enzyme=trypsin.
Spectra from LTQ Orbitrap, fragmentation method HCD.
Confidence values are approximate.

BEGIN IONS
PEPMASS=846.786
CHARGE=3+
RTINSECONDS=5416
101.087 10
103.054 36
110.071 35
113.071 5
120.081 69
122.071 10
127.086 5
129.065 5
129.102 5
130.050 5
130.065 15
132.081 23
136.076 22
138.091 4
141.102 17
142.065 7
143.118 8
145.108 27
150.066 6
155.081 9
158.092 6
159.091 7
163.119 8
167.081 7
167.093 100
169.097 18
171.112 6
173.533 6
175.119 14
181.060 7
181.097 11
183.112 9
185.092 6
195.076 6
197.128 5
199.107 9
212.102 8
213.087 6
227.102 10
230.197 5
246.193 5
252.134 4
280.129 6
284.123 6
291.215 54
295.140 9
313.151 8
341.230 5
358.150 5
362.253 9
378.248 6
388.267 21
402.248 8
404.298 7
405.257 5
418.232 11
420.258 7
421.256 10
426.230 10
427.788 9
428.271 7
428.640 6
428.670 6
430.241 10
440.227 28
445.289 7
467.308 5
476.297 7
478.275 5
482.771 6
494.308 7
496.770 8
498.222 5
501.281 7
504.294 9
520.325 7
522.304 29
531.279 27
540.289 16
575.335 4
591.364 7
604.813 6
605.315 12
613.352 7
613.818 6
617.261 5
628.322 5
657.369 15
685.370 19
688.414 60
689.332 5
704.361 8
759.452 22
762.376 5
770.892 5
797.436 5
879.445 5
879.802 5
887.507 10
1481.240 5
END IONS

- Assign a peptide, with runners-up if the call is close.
  [+144.1021]-ITYYH[+57.0215]LSFPTNIQAPAVVFR
Conf.: highly likely, 90%
Lower-ranked matches: -

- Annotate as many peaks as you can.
  175.119: y1; 421.256: y3; 520.325: y4; 591.364: y5; 688.414: y6; 759.452: y7; 887.507: y8; 522.304: b3; 685.370: b4; 879.445: b5; 440.227: b5^2; 496.770: b6^2; 540.289: b7^2; 613.818: b8^2; 158.092: y1-17; 341.230: b2-18; 504.294: b3-18; 531.279: b7-18^2; 604.813: b8-18^2; 230.197: a1; 494.308: a3; 657.369: a4; 295.140: PTN-18 internal; 313.151: PTN internal; 110.071: imm H; 120.081: imm F; 136.076: imm Y; 145.108: cleaved tag